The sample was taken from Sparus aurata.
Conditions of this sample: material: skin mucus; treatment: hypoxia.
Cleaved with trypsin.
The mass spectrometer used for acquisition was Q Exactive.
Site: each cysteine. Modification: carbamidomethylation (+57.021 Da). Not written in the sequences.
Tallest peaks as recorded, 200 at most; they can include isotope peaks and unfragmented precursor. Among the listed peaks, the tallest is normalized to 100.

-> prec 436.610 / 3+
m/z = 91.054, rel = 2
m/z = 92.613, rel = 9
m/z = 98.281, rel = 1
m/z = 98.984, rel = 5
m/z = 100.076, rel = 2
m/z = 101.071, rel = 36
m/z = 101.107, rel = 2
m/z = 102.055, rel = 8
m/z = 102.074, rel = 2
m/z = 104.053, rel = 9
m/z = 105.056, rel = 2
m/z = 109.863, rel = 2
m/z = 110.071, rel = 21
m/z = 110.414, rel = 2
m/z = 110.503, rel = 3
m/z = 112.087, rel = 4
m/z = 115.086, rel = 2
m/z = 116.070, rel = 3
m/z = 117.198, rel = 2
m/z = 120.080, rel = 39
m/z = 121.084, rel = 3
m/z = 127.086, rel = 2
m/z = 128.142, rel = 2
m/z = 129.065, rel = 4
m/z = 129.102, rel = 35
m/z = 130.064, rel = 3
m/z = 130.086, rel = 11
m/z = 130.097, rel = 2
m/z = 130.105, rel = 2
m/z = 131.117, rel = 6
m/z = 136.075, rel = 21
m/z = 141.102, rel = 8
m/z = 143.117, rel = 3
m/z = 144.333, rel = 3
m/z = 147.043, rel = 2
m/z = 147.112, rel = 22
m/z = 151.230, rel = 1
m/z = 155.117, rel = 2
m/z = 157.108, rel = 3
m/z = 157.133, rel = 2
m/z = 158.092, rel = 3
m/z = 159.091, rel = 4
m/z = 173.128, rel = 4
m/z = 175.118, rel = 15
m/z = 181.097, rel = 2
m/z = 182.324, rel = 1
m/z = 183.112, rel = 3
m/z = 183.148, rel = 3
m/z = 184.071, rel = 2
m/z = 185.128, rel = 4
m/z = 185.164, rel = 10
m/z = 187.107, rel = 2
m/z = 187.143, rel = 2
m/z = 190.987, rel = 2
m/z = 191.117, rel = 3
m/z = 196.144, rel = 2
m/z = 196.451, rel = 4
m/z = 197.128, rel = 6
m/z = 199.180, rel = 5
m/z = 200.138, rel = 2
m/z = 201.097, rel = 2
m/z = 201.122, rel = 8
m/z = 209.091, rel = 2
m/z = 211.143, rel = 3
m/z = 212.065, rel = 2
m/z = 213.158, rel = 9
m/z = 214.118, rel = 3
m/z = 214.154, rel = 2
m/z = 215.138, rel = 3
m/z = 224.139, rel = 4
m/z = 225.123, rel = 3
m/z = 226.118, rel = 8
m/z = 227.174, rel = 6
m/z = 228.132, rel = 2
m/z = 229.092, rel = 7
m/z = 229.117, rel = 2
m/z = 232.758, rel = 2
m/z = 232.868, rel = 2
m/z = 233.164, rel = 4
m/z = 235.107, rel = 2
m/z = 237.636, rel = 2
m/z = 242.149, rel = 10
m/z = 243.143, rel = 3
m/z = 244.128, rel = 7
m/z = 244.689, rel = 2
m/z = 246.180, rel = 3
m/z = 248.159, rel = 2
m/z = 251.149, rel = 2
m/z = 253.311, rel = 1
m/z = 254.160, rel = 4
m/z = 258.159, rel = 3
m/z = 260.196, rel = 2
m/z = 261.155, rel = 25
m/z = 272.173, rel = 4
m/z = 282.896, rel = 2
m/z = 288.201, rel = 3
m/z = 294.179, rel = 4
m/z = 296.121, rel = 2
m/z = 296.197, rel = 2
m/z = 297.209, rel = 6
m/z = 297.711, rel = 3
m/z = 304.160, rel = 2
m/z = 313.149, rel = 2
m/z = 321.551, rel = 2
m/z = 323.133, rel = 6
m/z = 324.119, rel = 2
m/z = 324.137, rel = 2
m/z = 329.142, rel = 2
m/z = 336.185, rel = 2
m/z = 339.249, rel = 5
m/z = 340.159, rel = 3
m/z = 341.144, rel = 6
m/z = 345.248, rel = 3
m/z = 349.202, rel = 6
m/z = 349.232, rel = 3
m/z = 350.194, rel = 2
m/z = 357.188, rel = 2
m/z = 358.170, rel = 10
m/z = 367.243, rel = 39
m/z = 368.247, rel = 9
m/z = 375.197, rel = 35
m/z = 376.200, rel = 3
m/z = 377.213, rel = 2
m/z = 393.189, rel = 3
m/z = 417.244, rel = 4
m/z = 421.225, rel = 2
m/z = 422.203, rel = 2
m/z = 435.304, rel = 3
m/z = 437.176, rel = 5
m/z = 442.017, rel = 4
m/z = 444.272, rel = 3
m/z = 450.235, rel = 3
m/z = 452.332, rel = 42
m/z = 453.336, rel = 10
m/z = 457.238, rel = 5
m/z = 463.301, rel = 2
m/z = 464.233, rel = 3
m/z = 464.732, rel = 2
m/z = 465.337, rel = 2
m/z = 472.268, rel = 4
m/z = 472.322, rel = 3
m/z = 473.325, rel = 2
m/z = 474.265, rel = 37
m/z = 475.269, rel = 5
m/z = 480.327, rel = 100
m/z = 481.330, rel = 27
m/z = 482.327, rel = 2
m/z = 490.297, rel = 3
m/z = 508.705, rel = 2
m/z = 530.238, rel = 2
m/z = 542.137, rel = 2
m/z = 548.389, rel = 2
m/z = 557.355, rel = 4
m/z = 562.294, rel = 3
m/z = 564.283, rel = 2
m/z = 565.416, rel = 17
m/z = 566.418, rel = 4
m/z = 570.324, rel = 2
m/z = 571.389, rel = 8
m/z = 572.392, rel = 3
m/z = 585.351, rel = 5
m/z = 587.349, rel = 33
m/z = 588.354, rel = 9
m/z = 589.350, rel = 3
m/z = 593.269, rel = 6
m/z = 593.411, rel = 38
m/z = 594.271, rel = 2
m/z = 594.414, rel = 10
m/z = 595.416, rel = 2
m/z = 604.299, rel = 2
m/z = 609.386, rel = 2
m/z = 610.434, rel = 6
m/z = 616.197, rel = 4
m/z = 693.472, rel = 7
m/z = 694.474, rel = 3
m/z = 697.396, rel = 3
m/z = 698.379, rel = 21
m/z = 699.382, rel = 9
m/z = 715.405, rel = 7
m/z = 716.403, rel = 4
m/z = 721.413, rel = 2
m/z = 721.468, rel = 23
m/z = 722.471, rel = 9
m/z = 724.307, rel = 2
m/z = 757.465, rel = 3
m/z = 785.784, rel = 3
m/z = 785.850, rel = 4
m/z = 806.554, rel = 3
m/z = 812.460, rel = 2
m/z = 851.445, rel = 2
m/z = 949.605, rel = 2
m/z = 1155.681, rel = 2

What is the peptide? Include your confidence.
RPLILQLVNNK
ID confidence: 99%

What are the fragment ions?
101.071 -> immonium Q; 101.107 -> immonium K; 102.074 -> immonium Q isotope; 112.087 -> immonium R-NH3; 129.102 -> y1-H2O; 130.086 -> y1-NH3; 147.112 -> y1; 175.118 -> b3-H2O^2+; 183.148 -> internal PL-CO; 185.164 -> internal LV-CO; 199.180 -> internal LI-CO; 201.097 -> internal NN-CO; 211.143 -> internal PL; 213.158 -> internal LV; 214.118 -> internal VN; 214.154 -> internal LQ-CO; 227.174 -> internal LI; 229.092 -> internal NN; 237.636 -> y4^2+; 242.149 -> internal LQ; 243.143 -> y2-H2O; 244.128 -> y2-NH3; 254.160 -> b2; 261.155 -> y2; 288.201 -> b5-H2O^2+; 294.179 -> y5^2+; 297.209 -> b5^2+; 297.711 -> b5^2+ isotope; 339.249 -> a3; 349.232 -> b3-H2O; 357.188 -> y3-H2O; 358.170 -> y3-NH3; 367.243 -> b3; 368.247 -> b3 isotope; 375.197 -> y3; 376.200 -> y3 isotope; 452.332 -> a4; 453.336 -> a4 isotope; 457.238 -> y4-NH3; 463.301 -> b4-NH3; 474.265 -> y4; 475.269 -> y4 isotope; 480.327 -> b4; 481.330 -> b4 isotope; 565.416 -> a5; 566.418 -> a5 isotope; 570.324 -> y5-NH3; 587.349 -> y5; 588.354 -> y5 isotope; 593.411 -> b5; 594.414 -> b5 isotope; 595.416 -> b5 2nd isotope; 693.472 -> a6; 694.474 -> a6 isotope; 698.379 -> y6-NH3; 699.382 -> y6-NH3 isotope; 715.405 -> y6; 716.403 -> y6 isotope; 721.468 -> b6; 722.471 -> b6 isotope

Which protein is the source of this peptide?
Dynamin-2 (DNM2, A0A671YUL6), residues 67 to 77.

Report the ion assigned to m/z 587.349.
The peak at m/z 587.349 is the ion y5, which here means the last 5 residues (LVNNK), charge 1+.

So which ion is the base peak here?
m/z 480.327 is assigned as b4, that is, the first 4 residues (RPLI), charge 1+.

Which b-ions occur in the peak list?
b2, b3, b4, b5 and b6.